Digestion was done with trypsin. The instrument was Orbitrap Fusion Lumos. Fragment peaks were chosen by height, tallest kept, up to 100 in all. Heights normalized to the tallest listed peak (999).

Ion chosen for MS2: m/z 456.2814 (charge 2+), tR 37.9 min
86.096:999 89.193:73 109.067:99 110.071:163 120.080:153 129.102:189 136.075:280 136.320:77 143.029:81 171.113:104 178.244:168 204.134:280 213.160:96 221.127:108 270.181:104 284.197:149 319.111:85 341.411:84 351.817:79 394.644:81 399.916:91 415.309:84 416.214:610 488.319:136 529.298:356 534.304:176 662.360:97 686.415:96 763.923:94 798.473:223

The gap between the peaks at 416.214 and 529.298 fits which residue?
Delta = 113.084; match: leucine or isoleucine (L/I) (residue mass 113.084).

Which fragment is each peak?
204.134: y2, 416.214: y4, 529.298: y5, 798.473: y8, 171.113: b2, 284.197: b3, 129.102: y1-H2O, 213.160: internal LV, 270.181: internal GLV, 86.096: immonium L/I

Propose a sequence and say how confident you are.
  LGLVLPDGK (99%)

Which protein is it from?
WG repeat-containing protein (CLI71_10025, A0A1P8JKW7), residues 174 to 182 (not unique: other genes encoding it, 6).

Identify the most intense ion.
You are looking at immonium L/I at m/z 86.096, which corresponds to the immonium ion of leucine or isoleucine.

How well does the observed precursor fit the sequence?
Compared with the calculated m/z (456.2817), the error amounts to -0.6 ppm.